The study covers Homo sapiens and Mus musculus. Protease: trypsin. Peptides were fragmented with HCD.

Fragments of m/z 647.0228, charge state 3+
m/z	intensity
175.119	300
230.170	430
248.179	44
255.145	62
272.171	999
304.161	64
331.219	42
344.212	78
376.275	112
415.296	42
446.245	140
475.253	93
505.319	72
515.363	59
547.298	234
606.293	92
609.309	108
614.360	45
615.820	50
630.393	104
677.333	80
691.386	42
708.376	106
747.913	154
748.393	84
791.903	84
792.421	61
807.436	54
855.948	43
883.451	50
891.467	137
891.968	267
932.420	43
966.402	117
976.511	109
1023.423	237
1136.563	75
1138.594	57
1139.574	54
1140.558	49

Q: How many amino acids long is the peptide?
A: It contains 13 residues.

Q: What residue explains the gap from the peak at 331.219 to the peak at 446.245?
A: A gap of 115.026 fits aspartate (D), residue mass 115.027.

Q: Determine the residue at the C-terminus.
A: Lysine, written K.

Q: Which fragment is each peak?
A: [(376.275, "y1"), (505.319, "y2"), (691.386, "y4"), (792.421, "y5"), (976.511, "y7"), (331.219, "b1"), (446.245, "b2"), (609.309, "b3"), (708.376, "b4"), (807.436, "b5"), (230.170, "intact tag")]

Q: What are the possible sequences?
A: [TMT6plex]-TDYVVRPSTGEEK[TMT6plex]
P(correct): 99%

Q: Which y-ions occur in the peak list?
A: y1, y2, y4, y5 and y7.